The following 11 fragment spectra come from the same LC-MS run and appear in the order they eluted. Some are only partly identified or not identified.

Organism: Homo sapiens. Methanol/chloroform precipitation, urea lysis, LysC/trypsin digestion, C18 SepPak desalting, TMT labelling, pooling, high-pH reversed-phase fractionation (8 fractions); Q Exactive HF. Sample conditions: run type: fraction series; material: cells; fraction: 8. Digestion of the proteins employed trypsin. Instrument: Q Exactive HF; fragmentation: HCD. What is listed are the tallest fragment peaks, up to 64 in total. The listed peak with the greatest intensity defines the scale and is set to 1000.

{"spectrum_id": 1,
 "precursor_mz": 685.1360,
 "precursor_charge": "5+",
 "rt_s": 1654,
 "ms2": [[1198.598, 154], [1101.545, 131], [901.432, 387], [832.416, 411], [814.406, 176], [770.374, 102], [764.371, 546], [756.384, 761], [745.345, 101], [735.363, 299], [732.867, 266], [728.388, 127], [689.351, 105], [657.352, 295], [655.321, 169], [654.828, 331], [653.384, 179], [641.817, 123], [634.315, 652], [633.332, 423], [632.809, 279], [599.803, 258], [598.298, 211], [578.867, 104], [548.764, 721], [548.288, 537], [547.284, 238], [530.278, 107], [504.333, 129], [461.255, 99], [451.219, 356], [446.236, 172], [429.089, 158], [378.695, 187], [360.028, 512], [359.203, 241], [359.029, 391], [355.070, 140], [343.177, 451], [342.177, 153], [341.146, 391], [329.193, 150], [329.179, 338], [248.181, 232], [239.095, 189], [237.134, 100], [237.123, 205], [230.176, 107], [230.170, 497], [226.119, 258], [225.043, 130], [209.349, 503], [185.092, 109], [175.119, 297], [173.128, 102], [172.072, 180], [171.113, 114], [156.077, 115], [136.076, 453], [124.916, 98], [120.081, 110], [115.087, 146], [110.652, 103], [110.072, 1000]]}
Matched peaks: 175.119: y1 | 359.203: y3 | 446.236: y4 | 547.284: y5 | 634.315: y6 | 735.363: y7 | 832.416: y8 | 461.255: b3 | 548.288: b4 | 343.177: b5^2 | 756.384: b6 | 378.695: b6^2 | 548.764: b9^2 | 598.298: b10^2 | 641.817: b11^2 | 342.177: y3-NH3 | 814.406: y8-H2O | 901.432: y9-H2O | 451.219: y9-H2O^2 | 530.278: b4-H2O | 632.809: b11-H2O^2 | 689.351: b12-H2O^2 | 732.867: b13-H2O^2 | 728.388: a6 | 172.072: int. GN | 185.092: int. SP | 226.119: int. PQ | 237.134: int. HV | 341.146: int. PQD | 110.072: immonium H | 136.076: immonium Y | 230.170: whole tag
Plausible peptides: {"(tmt)-SGSSHAPQDVSLSYPQHHVGNSSPTSTSPSR picked at isotope +1": "strong, 90%"}
Calculated monoisotopic mass: 3419.6293 Da | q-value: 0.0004 | From protein: RNA-binding protein 7 (RBM7, Q9Y580)

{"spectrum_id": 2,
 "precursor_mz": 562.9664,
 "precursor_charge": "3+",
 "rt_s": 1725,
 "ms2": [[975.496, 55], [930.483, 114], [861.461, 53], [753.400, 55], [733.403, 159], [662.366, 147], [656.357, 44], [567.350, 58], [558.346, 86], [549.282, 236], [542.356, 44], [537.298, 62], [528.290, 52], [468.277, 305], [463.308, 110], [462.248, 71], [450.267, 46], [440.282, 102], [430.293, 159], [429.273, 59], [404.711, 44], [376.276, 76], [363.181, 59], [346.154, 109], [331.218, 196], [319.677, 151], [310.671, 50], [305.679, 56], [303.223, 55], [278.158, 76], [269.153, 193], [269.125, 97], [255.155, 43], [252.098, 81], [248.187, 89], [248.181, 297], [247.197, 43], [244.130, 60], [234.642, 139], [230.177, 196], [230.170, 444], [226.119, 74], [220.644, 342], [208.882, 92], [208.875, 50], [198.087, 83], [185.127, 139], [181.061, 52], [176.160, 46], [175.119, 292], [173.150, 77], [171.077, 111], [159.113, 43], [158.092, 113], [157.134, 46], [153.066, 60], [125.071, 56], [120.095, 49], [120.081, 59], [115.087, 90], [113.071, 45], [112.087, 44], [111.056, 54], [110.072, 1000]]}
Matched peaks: 175.119: y1 | 363.181: y3 | 462.248: y4 | 549.282: y5 | 662.366: y6 | 733.403: y7 | 861.461: y8 | 930.483: y9 | 331.218: b1 | 468.277: b2 | 234.642: b2^2 | 278.158: b3^2 | 656.357: b4 | 158.092: y1-NH3 | 346.154: y3-NH3 | 450.267: b2-H2O | 537.298: b3-H2O | 269.153: b3-H2O^2 | 319.677: b4-H2O^2 | 404.711: b6-H2O^2 | 303.223: a1 | 440.282: a2 | 153.066: int. TS(-h2o)-H2O | 157.134: int. AI-CO | 171.077: int. TS(-h2o) | 185.127: int. AI | 198.087: int. S(-h2o)Q | 226.119: int. SVG-H2O | 244.130: int. SVG | 269.125: int. S(-h2o)QA | 110.072: immonium H | 112.087: immonium R-NH3 | 230.170: whole tag
Plausible peptides: {"(tmt)-THSTTS(-h2o)QAISVGMR": "moderate, 65%", "(tmt)-THS(-h2o)TTSQAISVGMR": "very weak, 20%"}
From protein: Zinc phosphodiesterase ELAC protein 2 (ELAC2, Q9BQ52)

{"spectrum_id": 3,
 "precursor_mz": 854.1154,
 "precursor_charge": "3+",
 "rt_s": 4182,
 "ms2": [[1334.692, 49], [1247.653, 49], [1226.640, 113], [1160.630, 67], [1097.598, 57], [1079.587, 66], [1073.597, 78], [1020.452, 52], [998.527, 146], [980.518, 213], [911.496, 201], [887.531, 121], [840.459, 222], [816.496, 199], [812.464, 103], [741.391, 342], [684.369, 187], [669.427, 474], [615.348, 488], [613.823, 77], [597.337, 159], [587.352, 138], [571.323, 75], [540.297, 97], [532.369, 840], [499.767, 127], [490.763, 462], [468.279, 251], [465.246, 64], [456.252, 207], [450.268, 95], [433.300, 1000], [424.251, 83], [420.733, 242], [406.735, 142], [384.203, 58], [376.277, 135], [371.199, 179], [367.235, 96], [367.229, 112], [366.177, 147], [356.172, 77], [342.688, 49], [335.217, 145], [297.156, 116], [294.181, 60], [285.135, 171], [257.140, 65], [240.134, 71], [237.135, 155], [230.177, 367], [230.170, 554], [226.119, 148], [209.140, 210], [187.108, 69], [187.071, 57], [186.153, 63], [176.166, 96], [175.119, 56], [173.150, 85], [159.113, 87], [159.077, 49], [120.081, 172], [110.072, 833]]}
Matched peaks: 376.277: y1 | 433.300: y2 | 532.369: y3 | 669.427: y4 | 335.217: y4^2 | 816.496: y5 | 887.531: y6 | 1073.597: y8 | 1160.630: y9 | 1247.653: y10 | 1334.692: y11 | 367.229: b1 | 468.279: b2 | 615.348: b3 | 684.369: b4 | 342.688: b4^2 | 741.391: b5 | 371.199: b5^2 | 840.459: b6 | 420.733: b6^2 | 911.496: b7 | 456.252: b7^2 | 998.527: b8 | 499.767: b8^2 | 1097.598: b9 | 1226.640: b10 | 613.823: b10^2 | 450.268: b2-H2O | 597.337: b3-H2O | 980.518: b8-H2O | 490.763: b8-H2O^2 | 1079.587: b9-H2O | 540.297: b9-H2O^2 | 587.352: a3 | 812.464: a6 | 159.077: int. AS | 159.113: int. SV-CO | 187.071: int. GE | 187.108: int. SV | 209.140: int. HV-CO | 226.119: int. S(-h2o)GV | 237.135: int. HV | 257.140: int. FH-CO | 285.135: int. FH | 297.156: int. S(-h2o)GVA | 356.172: int. AFH | 384.203: int. FHV | 110.072: immonium H | 120.081: immonium F | 230.170: whole tag
Plausible peptides: {"(tmt)-HTFS(-h2o)GVASVESSSGEAFHVGK(tmt)": "strong, 90%"}
Calculated monoisotopic mass: 2559.3123 Da | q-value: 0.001 | From protein: Alpha-2-HS-glycoprotein (AHSG, P12763)

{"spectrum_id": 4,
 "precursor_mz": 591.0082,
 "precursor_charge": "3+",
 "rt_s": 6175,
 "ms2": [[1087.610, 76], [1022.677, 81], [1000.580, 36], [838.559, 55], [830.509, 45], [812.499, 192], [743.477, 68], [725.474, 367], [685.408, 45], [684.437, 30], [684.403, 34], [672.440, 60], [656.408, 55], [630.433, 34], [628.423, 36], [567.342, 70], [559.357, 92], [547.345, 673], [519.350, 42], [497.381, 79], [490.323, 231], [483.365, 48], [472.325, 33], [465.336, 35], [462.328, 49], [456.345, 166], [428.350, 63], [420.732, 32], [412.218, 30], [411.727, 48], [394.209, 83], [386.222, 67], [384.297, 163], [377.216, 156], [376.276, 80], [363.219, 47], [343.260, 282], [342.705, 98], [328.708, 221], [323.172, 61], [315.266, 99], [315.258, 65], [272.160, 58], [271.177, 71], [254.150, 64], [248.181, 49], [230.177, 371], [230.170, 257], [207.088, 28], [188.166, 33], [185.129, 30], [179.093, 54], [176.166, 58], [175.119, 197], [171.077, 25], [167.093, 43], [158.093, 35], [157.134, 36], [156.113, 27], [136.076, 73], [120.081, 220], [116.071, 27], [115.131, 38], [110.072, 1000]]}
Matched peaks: 175.119: y1 | 472.325: y4 | 559.357: y5 | 672.440: y6 | 743.477: y7 | 830.509: y8 | 1000.580: y10 | 1087.610: y11 | 490.323: b2 | 547.345: b3 | 684.403: b4 | 342.705: b4^2 | 386.222: b5^2 | 420.732: b6^2 | 158.093: y1-NH3 | 271.177: y2-NH3 | 725.474: y7-H2O | 812.499: y8-H2O | 377.216: b5-H2O^2 | 411.727: b6-H2O^2 | 315.258: a1 | 462.328: a2 | 519.350: a3 | 656.408: a4 | 157.134: int. AL-CO | 171.077: int. S(-h2o)T | 185.129: int. AL | 254.150: int. SAL-H2O | 272.160: int. SAL | 110.072: immonium H | 120.081: immonium F | 230.170: whole tag
Plausible peptides: {"(tmt)-LFGHSS(-h2o)TSALSAILR": "weak, 45%", "(tmt)-LFGHS(-h2o)STSALSAILR": "very weak, 35%", "(tmt)-LFGHSSTS(-h2o)ALSAILR": "very weak, 10%"}
From protein: E3 ubiquitin-protein ligase HUWE1 (HUWE1, Q7Z6Z7)

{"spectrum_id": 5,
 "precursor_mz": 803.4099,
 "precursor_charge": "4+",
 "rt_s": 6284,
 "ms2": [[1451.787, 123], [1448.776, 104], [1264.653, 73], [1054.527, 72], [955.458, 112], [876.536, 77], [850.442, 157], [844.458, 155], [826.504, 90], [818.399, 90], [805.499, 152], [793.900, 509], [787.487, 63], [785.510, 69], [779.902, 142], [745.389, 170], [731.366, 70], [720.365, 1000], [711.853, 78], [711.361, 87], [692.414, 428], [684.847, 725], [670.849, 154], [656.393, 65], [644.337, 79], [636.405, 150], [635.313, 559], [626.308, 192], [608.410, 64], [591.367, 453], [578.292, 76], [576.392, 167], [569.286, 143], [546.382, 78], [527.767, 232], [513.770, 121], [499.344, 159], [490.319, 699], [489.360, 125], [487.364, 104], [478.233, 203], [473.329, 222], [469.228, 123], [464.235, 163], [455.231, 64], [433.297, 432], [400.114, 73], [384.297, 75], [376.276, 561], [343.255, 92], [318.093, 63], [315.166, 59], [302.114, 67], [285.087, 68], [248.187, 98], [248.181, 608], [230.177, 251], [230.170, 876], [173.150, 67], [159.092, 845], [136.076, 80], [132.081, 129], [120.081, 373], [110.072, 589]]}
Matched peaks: 376.276: y1 | 433.297: y2 | 490.319: y3 | 591.367: y4 | 692.414: y5 | 805.499: y6 | 876.536: y7 | 644.337: b4 | 731.366: b5 | 818.399: b6 | 955.458: b7 | 478.233: b7^2 | 1054.527: b8 | 527.767: b8^2 | 578.292: b9^2 | 635.313: b10^2 | 684.847: b11^2 | 720.365: b12^2 | 793.900: b13^2 | 850.442: b14^2 | 787.487: y6-H2O | 469.228: b7-H2O^2 | 569.286: b9-H2O^2 | 626.308: b10-H2O^2 | 711.361: b12-H2O^2 | 711.853: b12-NH3^2 | 302.114: int. WD | 315.166: int. VTN | 318.093: int. DDS | 110.072: immonium H | 120.081: immonium F | 136.076: immonium Y | 159.092: immonium W | 230.170: whole tag
Plausible peptides: {"(tmt)-YGGHSSHVTNVAFLWDDSMALTTGGK(tmt) picked at isotope +1": "very strong, 99%"}
Calculated monoisotopic mass: 3208.6017 Da | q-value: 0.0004 | From protein: Echinoderm microtubule-associated protein-like 2 (EML2, O95834)

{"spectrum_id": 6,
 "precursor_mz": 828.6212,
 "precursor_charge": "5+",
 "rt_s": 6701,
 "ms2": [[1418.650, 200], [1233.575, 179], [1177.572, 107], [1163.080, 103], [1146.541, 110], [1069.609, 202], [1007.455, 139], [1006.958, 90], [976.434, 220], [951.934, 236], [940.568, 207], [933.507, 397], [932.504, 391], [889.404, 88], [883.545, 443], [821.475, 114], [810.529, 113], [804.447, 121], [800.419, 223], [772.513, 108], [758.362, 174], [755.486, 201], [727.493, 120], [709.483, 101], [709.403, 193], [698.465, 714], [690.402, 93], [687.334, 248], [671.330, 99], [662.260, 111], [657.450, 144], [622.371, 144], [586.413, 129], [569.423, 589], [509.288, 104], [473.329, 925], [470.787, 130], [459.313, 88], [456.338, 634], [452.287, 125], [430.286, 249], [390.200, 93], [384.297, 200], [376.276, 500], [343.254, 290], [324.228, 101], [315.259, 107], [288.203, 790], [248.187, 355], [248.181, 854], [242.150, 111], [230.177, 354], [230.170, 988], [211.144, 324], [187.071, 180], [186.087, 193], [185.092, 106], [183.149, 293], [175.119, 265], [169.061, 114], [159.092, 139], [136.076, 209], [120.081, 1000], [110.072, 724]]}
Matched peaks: 175.119: y1 | 288.203: y2 | 671.330: y5 | 758.362: y6 | 889.404: y7 | 976.434: y8 | 1146.541: y10 | 1233.575: y11 | 1418.650: y13 | 951.934: y17^2 | 1177.572: y21^2 | 343.254: b1 | 456.338: b2 | 569.423: b3 | 698.465: b4 | 755.486: b5 | 883.545: b6 | 940.568: b7 | 1069.609: b8 | 1006.958: y18-H2O^2 | 1007.455: y18-NH3^2 | 315.259: a1 | 727.493: a5 | 169.061: int. EG-H2O | 183.149: int. PL-CO | 185.092: int. PS | 186.087: int. GQ | 187.071: int. EG | 211.144: int. PL | 242.150: int. LQ | 324.228: int. PLL | 452.287: int. QPLL | 110.072: immonium H | 136.076: immonium Y | 230.170: whole tag
Plausible peptides: {"(tmt)-LLLEGQGESGGGSLGAQPLLQPSHYGQSGISMSHMDLR picked at isotope +2": "strong, 95%"}
Calculated monoisotopic mass: 4136.0622 Da | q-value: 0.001 | From protein: Signal transducer and activator of transcription 6 (STAT6, P42226)

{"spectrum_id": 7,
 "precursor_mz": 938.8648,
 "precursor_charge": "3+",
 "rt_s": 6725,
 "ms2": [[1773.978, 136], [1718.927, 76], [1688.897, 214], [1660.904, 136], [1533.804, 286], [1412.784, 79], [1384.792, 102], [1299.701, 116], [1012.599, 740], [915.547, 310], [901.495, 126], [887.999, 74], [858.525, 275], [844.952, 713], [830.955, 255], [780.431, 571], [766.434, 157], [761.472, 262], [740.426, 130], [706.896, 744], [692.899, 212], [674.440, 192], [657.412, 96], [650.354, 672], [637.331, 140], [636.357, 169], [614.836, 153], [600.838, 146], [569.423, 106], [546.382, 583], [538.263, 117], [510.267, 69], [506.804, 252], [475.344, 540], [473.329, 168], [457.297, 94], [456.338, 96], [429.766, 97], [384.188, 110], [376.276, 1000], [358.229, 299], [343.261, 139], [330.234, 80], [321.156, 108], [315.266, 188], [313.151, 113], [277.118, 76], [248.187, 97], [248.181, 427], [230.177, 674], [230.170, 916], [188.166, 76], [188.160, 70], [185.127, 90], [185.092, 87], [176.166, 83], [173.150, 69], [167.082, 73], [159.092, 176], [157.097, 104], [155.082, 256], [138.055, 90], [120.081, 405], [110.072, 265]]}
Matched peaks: 376.276: y1 | 475.344: y2 | 546.382: y3 | 674.440: y4 | 761.472: y5 | 858.525: y6 | 429.766: y6^2 | 915.547: y7 | 1012.599: y8 | 506.804: y8^2 | 358.229: b1 | 457.297: b2 | 614.836: b9^2 | 1299.701: b10 | 650.354: b10^2 | 1412.784: b11 | 706.896: b11^2 | 780.431: b12^2 | 1688.897: b13 | 844.952: b13^2 | 901.495: b14^2 | 657.412: y4-NH3 | 740.426: b5-NH3 | 330.234: a1 | 1384.792: a11 | 1660.904: a13 | 155.082: int. PG | 157.097: int. VG | 167.082: int. PS-H2O | 185.092: int. PS | 185.127: int. AL | 277.118: int. FE | 313.151: int. PSQ | 384.188: int. PSQA | 538.263: int. PGPSQA | 120.081: immonium F | 159.092: immonium W | 230.170: whole tag
Plausible peptides: {"(tmt)-QVGSRPTSWALFELPGPSQAVK(tmt) picked at isotope +1": "very strong, 99%"}
Calculated monoisotopic mass: 2812.5641 Da | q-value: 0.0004 | From protein: Pleckstrin homology domain-containing family G member 3 (PLEKHG3, A1L390)

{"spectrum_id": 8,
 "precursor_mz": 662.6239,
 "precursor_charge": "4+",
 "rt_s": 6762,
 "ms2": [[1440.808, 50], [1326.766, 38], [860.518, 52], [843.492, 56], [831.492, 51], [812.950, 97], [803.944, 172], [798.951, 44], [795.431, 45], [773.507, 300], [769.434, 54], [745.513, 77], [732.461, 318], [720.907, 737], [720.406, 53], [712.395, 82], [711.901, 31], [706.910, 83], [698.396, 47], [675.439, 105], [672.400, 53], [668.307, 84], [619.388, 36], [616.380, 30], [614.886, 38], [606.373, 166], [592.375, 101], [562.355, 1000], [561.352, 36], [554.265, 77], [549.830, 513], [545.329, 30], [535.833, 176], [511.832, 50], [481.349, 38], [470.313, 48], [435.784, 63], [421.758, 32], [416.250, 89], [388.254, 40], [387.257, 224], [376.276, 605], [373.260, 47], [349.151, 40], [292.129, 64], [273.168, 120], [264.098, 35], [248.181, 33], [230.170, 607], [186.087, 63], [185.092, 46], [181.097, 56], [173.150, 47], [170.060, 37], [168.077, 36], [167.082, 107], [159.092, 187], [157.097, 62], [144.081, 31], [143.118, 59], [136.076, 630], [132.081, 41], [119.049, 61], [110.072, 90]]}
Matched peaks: 376.276: y1 | 562.355: y2 | 675.439: y3 | 732.461: y4 | 860.518: y5 | 416.250: b1 | 773.507: b2 | 387.257: b2^2 | 435.784: b3^2 | 549.830: b5^2 | 606.373: b6^2 | 1326.766: b7 | 1440.808: b8 | 720.907: b8^2 | 769.434: b9^2 | 812.950: b10^2 | 545.329: y2-NH3 | 273.168: y2-NH3^2 | 843.492: y5-NH3 | 711.901: b8-H2O^2 | 712.395: b8-NH3^2 | 803.944: b10-H2O^2 | 388.254: a1 | 745.513: a2 | 157.097: int. PS-CO | 167.082: int. PS-H2O | 185.092: int. PS | 186.087: int. QG | 292.129: int. YQ | 349.151: int. YQG | 554.265: int. PPMID | 668.307: int. PPMIDN | 136.076: immonium Y | 159.092: immonium W | 230.170: whole tag
Plausible peptides: {"(tmt)-WK(tmt)PPMIDNPSYQGIWK(tmt)": "very strong, 99%"}
Calculated monoisotopic mass: 2646.4601 Da | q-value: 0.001 | From protein: Calnexin (CANX, P27824)

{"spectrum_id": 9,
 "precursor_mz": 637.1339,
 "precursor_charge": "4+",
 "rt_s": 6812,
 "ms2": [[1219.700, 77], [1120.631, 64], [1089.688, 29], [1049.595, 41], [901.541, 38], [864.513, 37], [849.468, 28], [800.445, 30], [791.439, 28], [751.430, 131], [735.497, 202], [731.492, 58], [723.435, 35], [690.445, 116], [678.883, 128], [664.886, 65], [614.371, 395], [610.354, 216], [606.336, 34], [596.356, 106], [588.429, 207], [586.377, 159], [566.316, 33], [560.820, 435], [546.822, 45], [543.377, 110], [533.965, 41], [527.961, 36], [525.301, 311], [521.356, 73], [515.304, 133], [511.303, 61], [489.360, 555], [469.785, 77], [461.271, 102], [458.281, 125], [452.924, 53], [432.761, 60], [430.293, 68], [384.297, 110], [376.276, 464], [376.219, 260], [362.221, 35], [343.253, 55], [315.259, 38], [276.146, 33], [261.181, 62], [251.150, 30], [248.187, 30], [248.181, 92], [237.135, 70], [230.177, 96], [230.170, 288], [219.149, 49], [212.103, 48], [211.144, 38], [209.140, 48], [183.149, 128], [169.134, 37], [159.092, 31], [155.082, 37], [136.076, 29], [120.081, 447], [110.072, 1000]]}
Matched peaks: 376.276: y1 | 489.360: y2 | 588.429: y3 | 735.497: y4 | 1089.688: y8 | 343.253: b1 | 458.281: b2 | 515.304: b3 | 614.371: b4 | 751.430: b5 | 376.219: b5^2 | 864.513: b6 | 432.761: b6^2 | 461.271: b7^2 | 1049.595: b8 | 525.301: b8^2 | 1120.631: b9 | 560.820: b9^2 | 1219.700: b10 | 610.354: b10^2 | 678.883: b11^2 | 452.924: b11^3 | 800.445: b14^2 | 533.965: b14^3 | 566.316: b15^3 | 596.356: b4-H2O | 791.439: b14-H2O^2 | 315.259: a1 | 586.377: a4 | 723.435: a5 | 155.082: int. GP | 183.149: int. PI-CO | 209.140: int. VH-CO | 211.144: int. PI | 237.135: int. VH | 251.150: int. HL | 110.072: immonium H | 120.081: immonium F | 230.170: whole tag
Plausible peptides: {"(tmt)-IDGVHLGQAVHVSGPIFVLK(tmt) picked at isotope +1": "very strong, 99%"}
Calculated monoisotopic mass: 2543.4994 Da | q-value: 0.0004 | From protein: Transmembrane protein 62 (TMEM62, Q0P6H9)

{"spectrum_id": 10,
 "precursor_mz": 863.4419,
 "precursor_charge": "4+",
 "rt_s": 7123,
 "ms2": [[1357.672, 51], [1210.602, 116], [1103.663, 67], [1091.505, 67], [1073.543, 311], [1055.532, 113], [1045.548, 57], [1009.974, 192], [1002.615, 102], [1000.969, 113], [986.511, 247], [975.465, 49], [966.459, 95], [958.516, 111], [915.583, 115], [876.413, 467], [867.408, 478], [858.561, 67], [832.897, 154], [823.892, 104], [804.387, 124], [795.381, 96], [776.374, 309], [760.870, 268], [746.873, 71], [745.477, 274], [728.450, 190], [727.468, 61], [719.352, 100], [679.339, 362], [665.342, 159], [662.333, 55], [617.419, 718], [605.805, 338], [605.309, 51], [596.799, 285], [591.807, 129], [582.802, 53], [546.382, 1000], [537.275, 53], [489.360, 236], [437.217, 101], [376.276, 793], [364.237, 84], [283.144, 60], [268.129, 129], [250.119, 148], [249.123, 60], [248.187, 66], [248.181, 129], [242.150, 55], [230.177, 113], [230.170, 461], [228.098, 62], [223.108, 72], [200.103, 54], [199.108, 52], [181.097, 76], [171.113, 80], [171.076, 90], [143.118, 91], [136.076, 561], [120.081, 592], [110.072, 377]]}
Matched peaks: 376.276: y1 | 489.360: y2 | 546.382: y3 | 617.419: y4 | 745.477: y5 | 858.561: y6 | 915.583: y7 | 1002.615: y8 | 1103.663: y9 | 605.309: b5 | 662.333: b6 | 719.352: b7 | 776.374: b8 | 986.511: b10 | 1073.543: b11 | 1210.602: b12 | 605.805: b12^2 | 1357.672: b13 | 679.339: b13^2 | 760.870: b14^2 | 804.387: b15^2 | 832.897: b16^2 | 876.413: b17^2 | 975.465: b19^2 | 728.450: y5-NH3 | 1055.532: b11-H2O | 596.799: b12-H2O^2 | 795.381: b15-H2O^2 | 823.892: b16-H2O^2 | 867.408: b17-H2O^2 | 966.459: b19-H2O^2 | 1009.974: b20-H2O^2 | 1091.505: b21-H2O^2 | 958.516: a10 | 1045.548: a11 | 143.118: int. GL-CO | 171.113: int. GL | 181.097: int. PT-H2O | 199.108: int. PT | 200.103: int. QA | 242.150: int. LQ | 249.123: int. FT | 110.072: immonium H | 120.081: immonium F | 136.076: immonium Y | 230.170: whole tag
Plausible peptides: {"(tmt)-SSGGSGGGPLSHFYSGSPTSYFTSGLQAGLK(tmt) picked at isotope +1": "very strong, 99%"}
Calculated monoisotopic mass: 3448.7305 Da | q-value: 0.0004 | From protein: Isoform 2 of Ribonucleoprotein PTB-binding 1 (RAVER1, Q8IY67-2)

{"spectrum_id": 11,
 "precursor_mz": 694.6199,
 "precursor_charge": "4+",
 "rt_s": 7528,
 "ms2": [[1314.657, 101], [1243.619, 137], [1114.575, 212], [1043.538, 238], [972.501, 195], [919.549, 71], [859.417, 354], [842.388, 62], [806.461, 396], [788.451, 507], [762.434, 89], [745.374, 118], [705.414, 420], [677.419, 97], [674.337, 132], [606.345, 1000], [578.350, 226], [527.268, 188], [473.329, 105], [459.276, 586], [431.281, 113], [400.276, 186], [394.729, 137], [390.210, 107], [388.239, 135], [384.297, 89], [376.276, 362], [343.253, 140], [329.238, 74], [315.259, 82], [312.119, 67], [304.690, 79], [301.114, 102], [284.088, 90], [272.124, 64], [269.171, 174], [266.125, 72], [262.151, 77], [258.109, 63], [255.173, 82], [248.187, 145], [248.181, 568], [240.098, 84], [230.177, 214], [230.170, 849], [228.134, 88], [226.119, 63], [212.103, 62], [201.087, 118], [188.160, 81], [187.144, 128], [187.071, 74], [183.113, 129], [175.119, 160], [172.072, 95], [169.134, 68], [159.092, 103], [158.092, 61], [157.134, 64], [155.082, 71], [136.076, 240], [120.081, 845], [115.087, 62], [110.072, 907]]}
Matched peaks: 175.119: y1 | 262.151: y2 | 390.210: y3 | 527.268: y4 | 674.337: y5 | 745.374: y6 | 859.417: y7 | 972.501: y8 | 1043.538: y9 | 1114.575: y10 | 1243.619: y11 | 1314.657: y12 | 388.239: b2 | 459.276: b3 | 606.345: b4 | 705.414: b5 | 806.461: b6 | 919.549: b7 | 158.092: y1-NH3 | 842.388: y7-NH3 | 788.451: b6-H2O | 431.281: a3 | 578.350: a4 | 677.419: a5 | 172.072: int. NG | 187.071: int. GE | 201.087: int. AE | 228.134: int. LN | 240.098: int. EQ-H2O | 258.109: int. EQ | 266.125: int. HQ | 272.124: int. AEA | 301.114: int. NGE | 110.072: immonium H | 120.081: immonium F | 230.170: whole tag
Plausible peptides: {"(tmt)-GTAFVTLLNGEQAEAAINAFHQSR picked at isotope +1": "strong, 95%"}
Calculated monoisotopic mass: 2773.4350 Da | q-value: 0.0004 | From protein: Ribonucleoprotein PTB-binding 1 (RAVER1, Q8IY67)